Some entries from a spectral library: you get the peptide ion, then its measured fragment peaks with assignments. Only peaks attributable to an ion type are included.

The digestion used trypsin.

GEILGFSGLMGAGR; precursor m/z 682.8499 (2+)
300.1482	607	b3
318.1761	105	internal-LGF
360.1970	261	y4
413.2282	113	b4
470.2524	647	b5
491.2375	97	y5
581.2953	271	y12-17(2+)
589.8126	97	y12(2+)
604.3120	285	y6
617.3127	111	b6
661.3334	546	y7
673.8372	85	p-18(2+)
674.3412	146	p-17(2+)
704.3513	140	b7
748.3685	774	y8
761.3848	83	b8
952.4648	999	y10
1065.5439	154	y11
Est. probability: 99%